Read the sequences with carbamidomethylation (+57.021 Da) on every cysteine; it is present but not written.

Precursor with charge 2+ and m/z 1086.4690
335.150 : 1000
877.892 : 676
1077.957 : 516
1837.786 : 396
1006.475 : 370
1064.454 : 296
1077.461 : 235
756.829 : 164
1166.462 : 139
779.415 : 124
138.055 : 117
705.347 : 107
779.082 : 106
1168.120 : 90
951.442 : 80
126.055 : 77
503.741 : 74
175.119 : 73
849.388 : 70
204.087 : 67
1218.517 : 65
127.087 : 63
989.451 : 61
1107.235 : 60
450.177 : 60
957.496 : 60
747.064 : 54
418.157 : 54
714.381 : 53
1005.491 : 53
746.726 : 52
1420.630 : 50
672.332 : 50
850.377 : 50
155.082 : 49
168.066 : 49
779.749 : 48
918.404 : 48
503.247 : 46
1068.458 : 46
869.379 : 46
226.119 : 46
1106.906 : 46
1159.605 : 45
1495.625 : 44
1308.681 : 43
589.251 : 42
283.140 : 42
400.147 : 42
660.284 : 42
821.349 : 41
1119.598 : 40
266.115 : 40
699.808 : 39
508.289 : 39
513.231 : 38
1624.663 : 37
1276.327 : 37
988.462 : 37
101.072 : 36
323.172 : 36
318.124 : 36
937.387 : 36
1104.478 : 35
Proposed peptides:
* TGSGDIENYNDATQ[Deamidated]VRDCR	0.99
PTMs: deamidation on Q14 | Calculated mass: 2170.9185 Da | Mass error: +2.3 ppm | Matched intensity: 66% | Observed mass: 2170.923 Da | Order not fixed by the main ion series: T1-D5, N10-D11, A12-Q14, V15-R16
Fragment ions: 175.119 is y1, 335.150 is y2, 450.177 is y3, 705.347 is y5, 1006.475 is y8, 699.808 is y11(2+), 756.829 is y12(2+), 821.349 is y13(2+), 877.892 is y14(2+), 418.157 is b5, 660.284 is b7, 937.387 is b9, 1166.462 is b11, 1837.786 is b17, 318.124 is y2-17, 589.251 is y4-17, 918.404 is y7-17, 988.462 is y8-18, 989.451 is y8-17, 1104.478 is y9-17, 1218.517 is y10-17, 1495.625 is y12-17, 1624.663 is y13-17, 869.379 is y14-17(2+), 400.147 is b5-18, 513.231 is b6-18, 1077.461 is precursor-18(2+), 1077.957 is precursor-17(2+)

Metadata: The biological material was derived from Homo sapiens. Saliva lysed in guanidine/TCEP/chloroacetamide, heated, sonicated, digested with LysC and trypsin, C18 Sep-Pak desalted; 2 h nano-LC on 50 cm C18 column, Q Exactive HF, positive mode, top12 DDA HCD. Sample conditions: material: stimulated saliva; extract: LysC and trypsin digest; method: nano-LC C18 reversed phase, Q Exactive HF, top12 DDA HCD. The digesting enzyme was trypsin. Fragmentation mode: HCD.